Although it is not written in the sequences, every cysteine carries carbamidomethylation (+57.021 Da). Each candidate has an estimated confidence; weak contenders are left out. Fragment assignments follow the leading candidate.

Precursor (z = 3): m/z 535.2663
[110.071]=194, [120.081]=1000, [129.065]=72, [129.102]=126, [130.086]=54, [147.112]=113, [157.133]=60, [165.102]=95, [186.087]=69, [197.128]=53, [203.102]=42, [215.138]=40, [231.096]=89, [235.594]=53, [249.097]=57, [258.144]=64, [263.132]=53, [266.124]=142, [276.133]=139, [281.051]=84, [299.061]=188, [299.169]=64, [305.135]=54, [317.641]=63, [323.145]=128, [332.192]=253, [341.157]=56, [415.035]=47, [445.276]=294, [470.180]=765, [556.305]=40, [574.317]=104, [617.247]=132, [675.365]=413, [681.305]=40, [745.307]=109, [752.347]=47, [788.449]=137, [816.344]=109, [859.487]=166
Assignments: 110.071: immonium H, 120.081: immonium F, 129.102: y1-18, 130.086: y1-17, 147.112: y1, 186.087: QG internal, 197.128: LT-18 internal, 203.102: TE-28 internal, 215.138: LT internal, 231.096: TE internal, 235.594: b4^2+, 249.097: b2-17, 258.144: y2-17, 266.124: b2, 276.133: FQ internal, 299.169: IGQ internal, 305.135: b3-18, 323.145: b3, 332.192: y3, 445.276: y4, 470.180: b4, 556.305: y5-18, 574.317: y5, 617.247: b5, 675.365: y6, 681.305: b6-64, 745.307: b6, 752.347: b7-64, 788.449: y7, 816.344: b7, 859.487: y8
Matches: {"HQGM[Oxidation]FQALTEIGQK": "near certain, 99%"}
Modified residues: oxidation on M4; Molecular formula: C69H110N20O22S; Calculated mass: 1602.7824 Da; Precursor mass error: -3.3 ppm; Matched intensity: 88%; Species: Homo sapiens; Measured neutral mass: 1602.777 Da; Residues whose order the peaks leave open: H1-Q2, G12-Q13

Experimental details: In terms of species, the sample is from Homo sapiens. Protease: trypsin. Fragment ions were generated by HCD.